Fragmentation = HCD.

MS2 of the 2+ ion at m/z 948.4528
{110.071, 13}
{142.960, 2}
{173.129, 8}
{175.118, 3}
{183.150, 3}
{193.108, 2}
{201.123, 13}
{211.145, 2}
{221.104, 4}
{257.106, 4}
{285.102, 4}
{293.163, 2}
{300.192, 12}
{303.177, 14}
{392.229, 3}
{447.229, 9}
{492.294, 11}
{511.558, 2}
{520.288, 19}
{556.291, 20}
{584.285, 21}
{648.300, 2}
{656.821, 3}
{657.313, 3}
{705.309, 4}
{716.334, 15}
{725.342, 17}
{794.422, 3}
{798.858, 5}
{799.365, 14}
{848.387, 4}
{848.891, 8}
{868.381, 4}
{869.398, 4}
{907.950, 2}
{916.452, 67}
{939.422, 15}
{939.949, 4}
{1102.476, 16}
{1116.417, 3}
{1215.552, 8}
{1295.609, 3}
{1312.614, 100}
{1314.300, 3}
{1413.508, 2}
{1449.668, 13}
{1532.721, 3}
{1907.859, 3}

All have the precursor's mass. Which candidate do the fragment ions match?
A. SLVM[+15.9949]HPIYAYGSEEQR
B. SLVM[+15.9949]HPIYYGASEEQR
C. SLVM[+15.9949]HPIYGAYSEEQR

Answer: A
The counts of b and y ions that match are 19 for A, 17 for B and 17 for C.

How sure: near certain
Peak annotations: Imm-H at 110.071 | a2 at 173.129 | y1 at 175.118 | internal PI-CO at 183.150 | b2 at 201.123 | internal PI at 211.145 | internal M[+15.9949]H-CO at 257.106 | internal M[+15.9949]H at 285.102 | b3 at 300.192 | y2 at 303.177 | b4 at 447.229 | b5-CH4SO at 520.288 | a5 at 556.291 | b5 at 584.285 | y5 at 648.300 | y11^2 at 656.821 | y6 at 705.309 | y12-H2O^2 at 716.334 | y12^2 at 725.342 | b7 at 794.422 | y13^2 at 798.858 | y14^2 at 848.387 | y14^2 isotope at 848.891 | y7 at 868.381 | prec-CH4SO^2 at 916.452 | y8 at 939.422 | prec-NH3^2 at 939.949 | y9 at 1102.476 | y10 at 1215.552 | y11-NH3 at 1295.609 | y11 at 1312.614 | y12 at 1449.668